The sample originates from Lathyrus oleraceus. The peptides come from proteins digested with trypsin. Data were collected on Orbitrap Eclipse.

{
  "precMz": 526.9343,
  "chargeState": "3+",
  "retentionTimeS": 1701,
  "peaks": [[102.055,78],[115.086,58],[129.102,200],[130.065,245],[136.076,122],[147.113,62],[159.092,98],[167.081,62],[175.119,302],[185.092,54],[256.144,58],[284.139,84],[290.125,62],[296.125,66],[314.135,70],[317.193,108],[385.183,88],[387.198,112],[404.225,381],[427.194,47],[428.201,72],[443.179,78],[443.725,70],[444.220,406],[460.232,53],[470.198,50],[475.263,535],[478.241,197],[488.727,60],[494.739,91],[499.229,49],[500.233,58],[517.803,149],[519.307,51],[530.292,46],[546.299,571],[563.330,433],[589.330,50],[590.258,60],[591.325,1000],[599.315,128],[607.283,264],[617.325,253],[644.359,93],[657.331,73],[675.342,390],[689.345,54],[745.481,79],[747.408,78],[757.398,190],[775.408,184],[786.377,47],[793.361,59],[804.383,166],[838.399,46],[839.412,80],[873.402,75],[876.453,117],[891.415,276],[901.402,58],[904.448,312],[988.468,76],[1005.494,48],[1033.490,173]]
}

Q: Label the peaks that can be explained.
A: 591.325 is b_5 | 546.299 is y_6 | 475.263 is y_5 | 563.330 is a_5 | 444.220 is b_8-17^2 | 675.342 is y_7 | 404.225 is y_4 | 904.448 is b_8 | 175.119 is y_1 | 891.415 is y_9 | 478.241 is b_4 | 757.398 is b_7-18 | 775.408 is b_7 | 1033.490 is b_9 | 804.383 is y_8 | 136.076 is Y immonium | 876.453 is a_8 | 387.198 is y_4-17 | 317.193 is y_3 | 494.739 is y_10^2 | 443.179 is internal PSEE | 102.055 is E immonium | 988.468 is y_10 | 873.402 is y_9-18 | 657.331 is y_7-18 | 443.725 is b_8-18^2 | 314.135 is internal PSE | 296.125 is internal PSE-18 | 167.081 is internal PS-18 | 185.092 is internal PS | 460.232 is b_4-18 | 1005.494 is a_9 | 786.377 is y_8-18

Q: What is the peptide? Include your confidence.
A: RYGTLPSEEAASAAR - 99%